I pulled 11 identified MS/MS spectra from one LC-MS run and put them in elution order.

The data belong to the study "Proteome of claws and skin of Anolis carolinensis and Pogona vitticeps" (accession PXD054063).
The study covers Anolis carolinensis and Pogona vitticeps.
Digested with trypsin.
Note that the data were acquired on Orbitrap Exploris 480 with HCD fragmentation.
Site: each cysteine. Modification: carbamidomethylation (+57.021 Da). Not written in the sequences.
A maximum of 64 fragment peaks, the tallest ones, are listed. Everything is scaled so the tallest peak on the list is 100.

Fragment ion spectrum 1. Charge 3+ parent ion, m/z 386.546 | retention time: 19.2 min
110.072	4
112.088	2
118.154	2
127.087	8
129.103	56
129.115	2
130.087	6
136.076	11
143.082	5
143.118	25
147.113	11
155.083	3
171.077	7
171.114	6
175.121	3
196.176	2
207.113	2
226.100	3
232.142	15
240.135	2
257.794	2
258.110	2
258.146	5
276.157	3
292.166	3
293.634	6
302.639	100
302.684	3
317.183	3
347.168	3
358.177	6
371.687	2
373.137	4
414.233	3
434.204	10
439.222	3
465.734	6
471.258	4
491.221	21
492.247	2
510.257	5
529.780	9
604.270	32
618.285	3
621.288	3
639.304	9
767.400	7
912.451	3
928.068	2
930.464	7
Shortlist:
1) VKYKEAYEK: very strong
Mods: none
Formula: C54H84N12O16
Matched intensity: 33%
Neutral mass: 1156.616 Da
Order not shown by the fragments: none
Fragment ions: 129.103: y1-H2O; 147.113: y1; 136.076: imm(Y); 529.780: y8(2+); 639.304: y5; 930.464: y7; 767.400: y6; 465.734: y7(2+); 130.087: y1-NH3; 510.257: y4; 258.146: y2-H2O; 276.157: y2; 439.222: y3; 621.288: y5-H2O; 912.451: y7-H2O; 492.247: y4-H2O

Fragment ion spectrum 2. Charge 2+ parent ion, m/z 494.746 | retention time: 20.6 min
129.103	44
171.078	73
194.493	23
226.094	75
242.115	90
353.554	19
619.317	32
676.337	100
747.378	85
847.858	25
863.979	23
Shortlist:
1) (ac)-AGAAGGATGSAR: strong
Mods: acetylation on the N-terminus
Formula: C38H65N15O16
Matched intensity: 65%
Neutral mass: 987.477 Da
Order not shown by the fragments: A1-G2, G6-R12
Fragment ions: 676.337: y8; 242.115: b3; 747.378: y9; 171.078: b2; 619.317: y7

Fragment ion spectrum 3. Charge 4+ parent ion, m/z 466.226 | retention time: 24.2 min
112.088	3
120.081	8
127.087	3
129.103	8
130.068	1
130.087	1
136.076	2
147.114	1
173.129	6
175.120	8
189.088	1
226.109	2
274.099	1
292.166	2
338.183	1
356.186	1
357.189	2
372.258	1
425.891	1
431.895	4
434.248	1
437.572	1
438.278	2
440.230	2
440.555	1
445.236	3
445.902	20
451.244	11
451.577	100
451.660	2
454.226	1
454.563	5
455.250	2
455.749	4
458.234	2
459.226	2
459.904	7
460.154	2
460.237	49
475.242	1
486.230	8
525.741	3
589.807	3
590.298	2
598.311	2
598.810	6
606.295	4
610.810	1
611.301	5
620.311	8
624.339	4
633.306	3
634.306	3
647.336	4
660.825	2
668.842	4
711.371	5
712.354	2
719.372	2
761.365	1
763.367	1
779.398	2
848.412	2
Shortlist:
1) SLHHMIESDTSGEYKK: strong
Mods: none
Formula: C79H124N22O28S
Matched intensity: 12%
Neutral mass: 1860.875 Da
Order not shown by the fragments: S1-H3, M5-I6, S8-D9, G12-E13, Y14-K15
Fragment ions: 129.103: y1-H2O; 173.129: a2; 711.371: y6; 624.339: y5; 525.741: b9(2+); 136.076: imm(Y); 438.278: y3; 459.226: b8-H2O(2+); 848.412: b7; 719.372: b6; 475.242: b4; 147.114: y1; 338.183: b3; 130.087: y1-NH3; 356.186: y6(2+)

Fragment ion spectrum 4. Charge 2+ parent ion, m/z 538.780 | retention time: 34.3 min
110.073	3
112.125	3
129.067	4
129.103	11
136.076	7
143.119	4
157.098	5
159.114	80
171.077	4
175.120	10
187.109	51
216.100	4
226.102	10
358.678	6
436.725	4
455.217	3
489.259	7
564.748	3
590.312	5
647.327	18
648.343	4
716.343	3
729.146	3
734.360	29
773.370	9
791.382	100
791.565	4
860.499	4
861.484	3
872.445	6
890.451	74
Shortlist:
1) SVVGSGTWQR: very strong
Mods: none
Formula: C46H73N15O15
Matched intensity: 87%
Neutral mass: 1075.545 Da
Order not shown by the fragments: S1-V2, W8-Q9
Fragment ions: 791.382: y7; 159.114: a2; 890.451: y8; 187.109: b2; 734.360: y6; 647.327: y5; 129.103: int(VG-CO); 175.120: y1; 773.370: y7-H2O; 489.259: y3; 358.678: y6-H2O(2+); 872.445: y8-H2O; 590.312: y4; 157.098: int(VG); 436.725: y8-H2O(2+); 716.343: y6-H2O

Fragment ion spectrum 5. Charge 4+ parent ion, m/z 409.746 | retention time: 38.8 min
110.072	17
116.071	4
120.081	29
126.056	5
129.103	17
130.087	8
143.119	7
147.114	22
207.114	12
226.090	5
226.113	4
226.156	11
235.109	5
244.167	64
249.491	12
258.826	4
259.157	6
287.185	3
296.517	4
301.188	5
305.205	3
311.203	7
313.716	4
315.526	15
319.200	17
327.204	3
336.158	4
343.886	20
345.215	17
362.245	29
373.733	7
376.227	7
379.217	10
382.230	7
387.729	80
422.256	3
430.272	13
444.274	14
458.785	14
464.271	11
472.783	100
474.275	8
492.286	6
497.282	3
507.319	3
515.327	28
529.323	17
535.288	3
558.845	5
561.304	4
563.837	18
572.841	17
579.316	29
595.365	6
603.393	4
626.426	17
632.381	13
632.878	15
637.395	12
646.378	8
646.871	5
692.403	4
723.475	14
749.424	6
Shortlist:
1) RLPNRHIGISFTPK: very strong
Mods: none
Formula: C74H122N24O18
Matched intensity: 68%
Neutral mass: 1634.955 Da
Order not shown by the fragments: R1-R5
Fragment ions: 472.783: b8(2+); 387.729: b6(2+); 244.167: y2; 120.081: imm(F); 579.316: y5; 147.114: y1; 563.837: b10-H2O(2+); 110.072: imm(H); 129.103: y1-H2O; 319.200: b5(2+); 572.841: b10(2+); 345.215: y3; 529.323: b9(2+); 315.526: b8(3+); 444.274: b7(2+); 637.395: b5; 207.114: int(SF-CO); 226.156: y2-H2O; 379.217: b6-NH3(2+); 130.087: y1-NH3; 646.378: b11(2+); 474.275: y4-H2O; 382.230: b10(3+); 749.424: y7; 492.286: y4; 235.109: int(SF); 561.304: y5-H2O; 258.826: b6(3+); 692.403: y6; 336.158: int(SFT); 296.517: b7(3+); 327.204: y3-H2O; 497.282: b13(3+)

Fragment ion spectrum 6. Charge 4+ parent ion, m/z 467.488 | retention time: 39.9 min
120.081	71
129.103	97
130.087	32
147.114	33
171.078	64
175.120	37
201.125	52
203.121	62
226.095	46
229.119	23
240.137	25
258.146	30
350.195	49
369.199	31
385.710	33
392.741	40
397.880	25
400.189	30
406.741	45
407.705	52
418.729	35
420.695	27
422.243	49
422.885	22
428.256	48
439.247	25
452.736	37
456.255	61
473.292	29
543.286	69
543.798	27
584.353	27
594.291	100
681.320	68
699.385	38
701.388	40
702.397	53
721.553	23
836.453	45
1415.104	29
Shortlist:
1) RDLAKDIASDTSGDFQK: very strong
Mods: none
Formula: C78H127N23O30
Matched intensity: 47%
Neutral mass: 1865.923 Da
Order not shown by the fragments: R1-A4, A8-D10, G13-D14, F15-Q16
Fragment ions: 594.291: y5; 129.103: y1-H2O; 120.081: imm(F); 543.286: b10(2+); 681.320: y6; 456.255: b4; 422.243: y3; 350.195: b6(2+); 428.256: int(DLAK); 406.741: b7(2+); 699.385: b6; 147.114: y1; 130.087: y1-NH3; 258.146: y2-NH3; 584.353: b5

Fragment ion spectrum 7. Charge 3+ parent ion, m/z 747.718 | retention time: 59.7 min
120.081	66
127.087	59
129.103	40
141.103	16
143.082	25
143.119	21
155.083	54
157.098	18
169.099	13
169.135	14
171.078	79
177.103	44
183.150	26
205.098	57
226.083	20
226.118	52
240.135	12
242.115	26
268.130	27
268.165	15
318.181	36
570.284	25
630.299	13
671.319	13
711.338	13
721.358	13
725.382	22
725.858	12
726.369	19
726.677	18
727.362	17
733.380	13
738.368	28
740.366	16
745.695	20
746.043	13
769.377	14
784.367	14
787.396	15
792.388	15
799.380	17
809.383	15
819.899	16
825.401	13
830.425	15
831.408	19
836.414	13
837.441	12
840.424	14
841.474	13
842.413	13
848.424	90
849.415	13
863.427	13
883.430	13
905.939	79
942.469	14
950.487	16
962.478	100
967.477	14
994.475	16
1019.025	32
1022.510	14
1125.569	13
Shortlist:
1) GFLIDGYPREVKQGEEFEK: strong
Mods: none
Formula: C102H153N25O32
Matched intensity: 39%
Neutral mass: 2240.132 Da
Order not shown by the fragments: G1-F2, R9-V11, K12-K19
Fragment ions: 962.478: y16(2+); 848.424: y14(2+); 905.939: y15(2+); 120.081: imm(F); 205.098: b2; 177.103: a2; 129.103: y1-H2O; 318.181: b3; 1019.025: y17(2+); 738.368: y12(2+); 819.899: y13(2+); 994.475: y8; 863.427: b8; 836.414: b15-H2O(2+)

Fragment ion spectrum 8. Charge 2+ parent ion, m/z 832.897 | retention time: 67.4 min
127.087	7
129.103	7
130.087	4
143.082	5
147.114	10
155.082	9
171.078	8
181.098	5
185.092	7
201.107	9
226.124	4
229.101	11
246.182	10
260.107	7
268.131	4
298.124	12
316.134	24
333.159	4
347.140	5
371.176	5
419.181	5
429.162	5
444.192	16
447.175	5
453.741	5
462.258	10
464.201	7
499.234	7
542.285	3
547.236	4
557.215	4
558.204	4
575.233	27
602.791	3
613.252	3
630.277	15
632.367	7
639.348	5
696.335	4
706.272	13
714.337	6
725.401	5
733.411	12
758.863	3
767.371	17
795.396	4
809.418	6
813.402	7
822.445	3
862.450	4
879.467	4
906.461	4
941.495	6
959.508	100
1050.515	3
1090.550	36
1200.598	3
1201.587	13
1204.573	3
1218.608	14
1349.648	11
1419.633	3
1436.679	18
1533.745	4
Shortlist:
1) MPSMQMPETGLSEVK: very strong
Mods: none
Formula: C69H117N17O24S3
Matched intensity: 74%
Neutral mass: 1663.779 Da
Order not shown by the fragments: G10-L11, S12-E13
Fragment ions: 959.508: y9; 1090.550: y10; 575.233: b5; 316.134: b3; 1436.679: y13; 767.371: y14(2+); 444.192: int(PSMQ); 1218.608: y11; 706.272: b6; 1201.587: y11-NH3; 298.124: b3-H2O; 733.411: y7; 1349.648: y12; 229.101: b2; 147.114: y1; 246.182: y2; 462.258: y4; 201.107: a2; 260.107: int(MQ); 185.092: int(PS); 632.367: y6; 129.103: y1-H2O; 941.495: y9-H2O; 447.175: b4; 347.140: int(SMQ); 429.162: b4-H2O; 419.181: a4; 558.204: b5-NH3; 547.236: a5; 130.087: y1-NH3; 862.450: y8; 1533.745: y14; 1200.598: y11-H2O; 758.863: y14-NH3(2+)

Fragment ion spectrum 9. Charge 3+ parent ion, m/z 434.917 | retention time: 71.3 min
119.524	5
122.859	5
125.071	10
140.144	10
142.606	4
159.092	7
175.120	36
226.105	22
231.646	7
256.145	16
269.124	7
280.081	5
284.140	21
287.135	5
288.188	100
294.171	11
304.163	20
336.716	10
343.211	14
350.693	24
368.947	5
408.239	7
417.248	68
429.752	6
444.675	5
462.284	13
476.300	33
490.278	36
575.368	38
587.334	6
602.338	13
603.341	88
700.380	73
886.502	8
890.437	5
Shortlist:
1) VSRFIPWIER: very strong
Mods: none
Formula: C62H95N17O14
Matched intensity: 48%
Neutral mass: 1301.729 Da
Order not shown by the fragments: S2-R3, P6-W7
Fragment ions: 700.380: y5; 417.248: y3; 490.278: b4; 175.120: y1; 350.693: y5(2+); 284.140: int(PW); 304.163: y2; 256.145: int(PW-CO); 343.211: b3; 602.338: y9(2+); 462.284: a4; 886.502: b7; 159.092: imm(W); 287.135: y2-NH3

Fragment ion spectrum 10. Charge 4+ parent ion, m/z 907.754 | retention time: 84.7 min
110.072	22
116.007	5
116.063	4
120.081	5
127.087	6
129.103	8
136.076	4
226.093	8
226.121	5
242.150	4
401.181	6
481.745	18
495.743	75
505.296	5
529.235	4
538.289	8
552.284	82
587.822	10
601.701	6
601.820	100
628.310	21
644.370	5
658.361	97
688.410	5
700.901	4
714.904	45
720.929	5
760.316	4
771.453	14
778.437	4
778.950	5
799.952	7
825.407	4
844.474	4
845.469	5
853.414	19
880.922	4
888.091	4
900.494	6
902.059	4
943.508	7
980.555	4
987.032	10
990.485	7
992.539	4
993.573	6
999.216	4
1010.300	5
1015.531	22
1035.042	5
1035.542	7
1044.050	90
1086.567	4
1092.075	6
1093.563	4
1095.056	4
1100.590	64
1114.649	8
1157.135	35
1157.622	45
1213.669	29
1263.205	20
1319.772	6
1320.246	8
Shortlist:
1) REDQVPQHLVLLLGGSSQDDIGRPATVLQTSGIK: strong
Mods: none
Formula: C156H263N47O52
Matched intensity: 79%
Neutral mass: 3626.987 Da
Order not shown by the fragments: R1-D3, P6-Q7, S17-D19, I21-R23, P24-L28, T30-K34
Fragment ions: 601.820: b10(2+); 658.361: b11(2+); 1044.050: y21(2+); 552.284: b9(2+); 495.743: b8(2+); 1100.590: y22(2+); 714.904: b12(2+); 1157.135: y23(2+); 1213.669: y24(2+); 110.072: imm(H); 1015.531: y20(2+); 628.310: b5; 1263.205: y25(2+); 853.414: b7; 771.453: b13(2+); 987.032: y19(2+); 129.103: y1-H2O; 1114.649: y11; 799.952: b14(2+); 943.508: y18(2+); 1035.542: y21-NH3(2+); 990.485: b8; 1092.075: y22-NH3(2+); 401.181: b3; 226.121: int(PQ); 1035.042: y21-H2O(2+); 505.296: y5; 720.929: y14(2+); 778.437: y15(2+); 999.216: b28(3+); 529.235: b4; 242.150: int(LQ)

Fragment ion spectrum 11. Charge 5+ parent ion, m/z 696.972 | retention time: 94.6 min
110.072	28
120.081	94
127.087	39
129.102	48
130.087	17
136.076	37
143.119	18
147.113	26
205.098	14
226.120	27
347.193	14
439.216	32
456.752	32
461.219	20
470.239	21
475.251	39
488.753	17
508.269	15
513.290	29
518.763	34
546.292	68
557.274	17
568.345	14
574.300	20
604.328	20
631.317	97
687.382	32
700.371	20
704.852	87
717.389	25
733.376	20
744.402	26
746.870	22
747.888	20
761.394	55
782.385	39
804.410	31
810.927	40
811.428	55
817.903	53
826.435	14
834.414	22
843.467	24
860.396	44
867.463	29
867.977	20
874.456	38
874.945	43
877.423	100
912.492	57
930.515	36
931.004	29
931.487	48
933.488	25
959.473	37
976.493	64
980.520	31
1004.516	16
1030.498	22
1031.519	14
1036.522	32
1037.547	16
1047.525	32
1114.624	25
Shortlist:
1) HAGSRIEEGVPQFLVLLAAGRSSDSVAESADALK: strong
Mods: none
Formula: C150H246N44O51
Matched intensity: 42%
Neutral mass: 3479.824 Da
Order not shown by the fragments: H1-V10, P11-Q12, G20-V26, S29-L33
Fragment ions: 631.317: b12(2+); 120.081: imm(F); 704.852: b13(2+); 811.428: b15(2+) M+1; 761.394: b14(2+); 817.903: y17(2+); 129.102: y1-H2O; 810.927: b15(2+); 782.385: y16(2+); 874.456: y18(2+); 518.763: b10(2+); 1036.522: b10; 804.410: y8; 980.520: y20(2+); 867.463: b16(2+); 110.072: imm(H); 147.113: y1; 746.870: y15(2+); 470.239: b13(3+); 604.328: y6; 733.376: y7; 130.087: y1-NH3